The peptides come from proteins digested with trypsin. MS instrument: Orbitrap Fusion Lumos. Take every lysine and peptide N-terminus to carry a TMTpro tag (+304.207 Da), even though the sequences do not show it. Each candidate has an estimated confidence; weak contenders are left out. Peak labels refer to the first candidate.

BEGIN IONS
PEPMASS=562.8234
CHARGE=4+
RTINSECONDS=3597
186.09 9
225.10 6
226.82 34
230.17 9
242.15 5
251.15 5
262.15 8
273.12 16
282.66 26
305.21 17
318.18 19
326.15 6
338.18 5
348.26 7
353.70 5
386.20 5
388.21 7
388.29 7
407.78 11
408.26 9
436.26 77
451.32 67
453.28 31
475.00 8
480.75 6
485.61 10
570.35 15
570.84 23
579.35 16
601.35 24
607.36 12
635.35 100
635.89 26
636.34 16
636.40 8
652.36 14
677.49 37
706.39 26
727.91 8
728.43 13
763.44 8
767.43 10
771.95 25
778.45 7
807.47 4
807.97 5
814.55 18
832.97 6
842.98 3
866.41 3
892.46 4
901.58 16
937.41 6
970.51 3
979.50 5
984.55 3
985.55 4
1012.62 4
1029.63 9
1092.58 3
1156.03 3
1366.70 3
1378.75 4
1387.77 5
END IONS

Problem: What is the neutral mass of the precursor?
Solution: (m/z − 1.00728) × 4 = 2247.264 Da.

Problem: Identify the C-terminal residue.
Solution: Lysine (K)

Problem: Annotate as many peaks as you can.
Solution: {"451.32": "y1", "677.49": "y3", "814.55": "y4", "407.78": "y4^2+", "901.58": "y5", "1029.63": "y6", "579.35": "y7^2+", "635.89": "y8^2+", "728.43": "y10^2+", "771.95": "y11^2+", "807.47": "y12^2+", "842.98": "y13^2+", "436.26": "b1", "635.35": "b3", "706.39": "b4", "1012.62": "y6-17", "570.35": "y7-18^2+", "570.84": "y7-17^2+", "763.44": "y11-17^2+", "408.26": "a1", "607.36": "a3", "186.09": "int GQ", "225.10": "int SH", "242.15": "int QL", "251.15": "int HL", "273.12": "int SGQ", "338.18": "int SHL", "386.20": "int SGQL", "305.21": "intact tag", "807.97": "y12^2+ M+1"}

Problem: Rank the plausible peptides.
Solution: MQAASGQLQQSHLLK, probability 99%